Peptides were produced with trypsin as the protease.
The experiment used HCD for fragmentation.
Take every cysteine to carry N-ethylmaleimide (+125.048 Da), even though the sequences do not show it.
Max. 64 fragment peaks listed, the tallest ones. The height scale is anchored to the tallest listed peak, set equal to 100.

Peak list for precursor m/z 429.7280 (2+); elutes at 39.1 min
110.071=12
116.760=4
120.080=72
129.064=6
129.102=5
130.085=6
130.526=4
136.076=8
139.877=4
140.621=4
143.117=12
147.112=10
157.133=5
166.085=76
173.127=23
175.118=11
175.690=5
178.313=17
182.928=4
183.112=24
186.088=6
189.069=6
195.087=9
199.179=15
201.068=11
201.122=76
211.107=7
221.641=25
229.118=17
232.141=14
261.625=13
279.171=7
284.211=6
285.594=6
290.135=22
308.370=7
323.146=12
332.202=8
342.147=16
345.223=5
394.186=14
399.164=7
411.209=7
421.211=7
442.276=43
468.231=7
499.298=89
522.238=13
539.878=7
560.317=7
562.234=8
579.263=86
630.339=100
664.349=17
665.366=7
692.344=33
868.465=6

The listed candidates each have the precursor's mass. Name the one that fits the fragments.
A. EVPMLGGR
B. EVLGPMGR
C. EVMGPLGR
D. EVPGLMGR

C

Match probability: 99%
Labelled peaks:
mz,ion
175.12,y1
201.12,a2
211.11,b2-H2O
221.64,y4++
229.12,b2
232.14,y2
342.15,b3-H2O
345.22,y3
399.16,b4-H2O
421.21,parent-NH3++
442.28,y4
499.30,y5
630.34,y6